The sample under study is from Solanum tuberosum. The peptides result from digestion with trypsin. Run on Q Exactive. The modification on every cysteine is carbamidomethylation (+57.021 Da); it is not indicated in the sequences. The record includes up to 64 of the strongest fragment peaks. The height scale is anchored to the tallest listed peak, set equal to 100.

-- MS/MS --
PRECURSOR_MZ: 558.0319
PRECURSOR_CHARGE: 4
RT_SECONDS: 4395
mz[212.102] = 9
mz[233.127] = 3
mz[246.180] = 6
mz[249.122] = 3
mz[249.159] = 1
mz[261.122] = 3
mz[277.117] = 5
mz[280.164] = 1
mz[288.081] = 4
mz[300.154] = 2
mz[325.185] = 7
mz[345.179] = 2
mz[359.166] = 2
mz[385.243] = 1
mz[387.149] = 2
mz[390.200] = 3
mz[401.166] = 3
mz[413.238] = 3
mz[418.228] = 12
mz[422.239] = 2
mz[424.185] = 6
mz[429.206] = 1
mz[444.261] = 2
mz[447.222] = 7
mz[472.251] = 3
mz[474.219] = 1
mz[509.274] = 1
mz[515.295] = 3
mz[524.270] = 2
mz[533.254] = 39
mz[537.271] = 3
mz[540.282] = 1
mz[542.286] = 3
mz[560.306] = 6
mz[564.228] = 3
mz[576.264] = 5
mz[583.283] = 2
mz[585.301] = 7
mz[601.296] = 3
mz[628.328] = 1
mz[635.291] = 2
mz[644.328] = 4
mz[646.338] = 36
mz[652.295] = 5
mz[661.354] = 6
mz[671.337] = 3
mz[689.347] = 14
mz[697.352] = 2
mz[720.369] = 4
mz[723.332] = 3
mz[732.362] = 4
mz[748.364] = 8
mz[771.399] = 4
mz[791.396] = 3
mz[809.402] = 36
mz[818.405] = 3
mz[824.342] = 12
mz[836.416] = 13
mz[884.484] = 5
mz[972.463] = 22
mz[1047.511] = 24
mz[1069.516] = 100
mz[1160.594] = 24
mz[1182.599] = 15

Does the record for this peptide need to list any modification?
No reportable modification.

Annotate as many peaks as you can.
y2 (246.180), y4 (418.228), y5 (533.254), y6 (646.338), y7 (809.402), y8 (972.463), y9 (1069.516), y10 (1182.599), y12++ (697.352), b2 (277.117), b3 (390.200), b4 (447.222), b5 (560.306), b6 (689.347), b7 (836.416), b9 (1047.511), b10 (1160.594), y6-H2O (628.328), y7-H2O (791.396), b6-H2O (671.337), b7-H2O (818.405), a2 (249.122), a6 (661.354), internal PN (212.102), internal PY-CO (233.127), internal PY (261.122), internal DGD (288.081), internal ELG (300.154), internal PNL (325.185), internal DGDV (387.149), internal IDGD (401.166), internal ELGL (413.238), internal PNLP (422.239), internal PYY (424.185), internal FPNL (472.251), internal LPYY (537.271), internal PNLPY (585.301), internal PYYID (652.295), internal PNLPYY (748.364)

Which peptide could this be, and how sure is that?
FELGLEFPNLPYYIDGDVK, 0.99

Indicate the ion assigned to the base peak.
What appears at m/z 1069.516 is y9, namely the last 9 residues (PYYIDGDVK), charge 1+.

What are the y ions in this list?
y2, y4, y5, y6, y7, y8, y9, y10 and y12.